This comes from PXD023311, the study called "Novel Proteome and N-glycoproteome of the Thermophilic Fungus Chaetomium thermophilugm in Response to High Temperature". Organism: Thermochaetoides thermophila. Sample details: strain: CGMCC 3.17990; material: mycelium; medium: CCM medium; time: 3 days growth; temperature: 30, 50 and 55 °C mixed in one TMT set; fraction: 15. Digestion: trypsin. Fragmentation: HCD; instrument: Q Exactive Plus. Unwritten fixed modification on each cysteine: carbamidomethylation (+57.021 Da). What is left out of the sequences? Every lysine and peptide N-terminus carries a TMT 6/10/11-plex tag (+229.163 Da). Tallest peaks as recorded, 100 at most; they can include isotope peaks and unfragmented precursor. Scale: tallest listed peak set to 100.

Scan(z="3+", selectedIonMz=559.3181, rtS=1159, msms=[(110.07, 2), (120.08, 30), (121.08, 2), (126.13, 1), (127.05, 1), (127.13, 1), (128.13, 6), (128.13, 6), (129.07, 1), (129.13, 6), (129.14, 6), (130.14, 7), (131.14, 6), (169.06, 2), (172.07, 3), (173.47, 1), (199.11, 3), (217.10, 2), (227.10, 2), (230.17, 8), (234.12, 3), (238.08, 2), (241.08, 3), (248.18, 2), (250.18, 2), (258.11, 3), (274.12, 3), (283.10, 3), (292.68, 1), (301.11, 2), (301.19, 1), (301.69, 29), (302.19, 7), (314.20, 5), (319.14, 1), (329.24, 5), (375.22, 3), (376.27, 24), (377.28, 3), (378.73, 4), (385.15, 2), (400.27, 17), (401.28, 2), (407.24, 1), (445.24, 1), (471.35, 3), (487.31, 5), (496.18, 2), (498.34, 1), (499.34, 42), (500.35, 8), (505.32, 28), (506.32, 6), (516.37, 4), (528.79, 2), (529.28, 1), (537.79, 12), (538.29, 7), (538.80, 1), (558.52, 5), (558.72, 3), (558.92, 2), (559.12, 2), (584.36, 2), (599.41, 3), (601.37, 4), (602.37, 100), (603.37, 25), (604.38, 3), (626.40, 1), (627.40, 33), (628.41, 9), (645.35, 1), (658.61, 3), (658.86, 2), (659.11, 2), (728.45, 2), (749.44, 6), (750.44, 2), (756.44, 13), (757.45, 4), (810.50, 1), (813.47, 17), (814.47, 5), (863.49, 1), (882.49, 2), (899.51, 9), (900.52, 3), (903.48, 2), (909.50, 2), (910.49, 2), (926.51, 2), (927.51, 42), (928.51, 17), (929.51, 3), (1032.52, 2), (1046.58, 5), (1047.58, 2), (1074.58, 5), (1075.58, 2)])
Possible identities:
* VAVQEGNFPEK [very high]
Formula: C70[13C]8H124N16[15N]2O22
Neutral mass: 1674.932 Da
Residues the ladder does not order: none
Fragment annotation: 120.08 imm F; 121.08 imm F+i; 126.13 tag reporter; 127.13 tag reporter; 128.13 tag reporter; 128.13 tag reporter; 129.13 tag reporter; 129.14 tag reporter; 130.14 tag reporter; 131.14 tag reporter; 172.07 GN internal; 199.11 PE-CO internal; 227.10 PE internal; 230.17 whole tag; 258.11 QE internal; 283.10 EGN-H2O internal; 292.68 y3-H2O²⁺; 301.11 EGN internal; 301.69 y3²⁺; 302.19 y3²⁺+i; 319.14 GNF internal; 329.24 b1; 375.22 y4²⁺; 376.27 y1; 377.28 y1+i; 400.27 b2; 401.28 b2+i; 471.35 a3; 487.31 y2-H2O; 499.34 b3; 500.35 b3+i; 505.32 y2; 506.32 y2+i; 584.36 y3-H2O; 599.41 a4; 602.37 y3; 603.37 y3+i; 604.38 y3+2i; 627.40 b4; 628.41 b4+i; 728.45 a5; 749.44 y4; 750.44 y4+i; 756.44 b5; 757.45 b5+i; 813.47 b6; 814.47 b6+i; 863.49 y5; 899.51 a7; 900.52 a7+i; 903.48 y6-NH3; 909.50 b7-H2O; 910.49 b7-NH3; 927.51 b7; 928.51 b7+i; 929.51 b7+2i; 1032.52 y7-NH3; 1046.58 a8; 1047.58 a8+i; 1074.58 b8; 1075.58 b8+i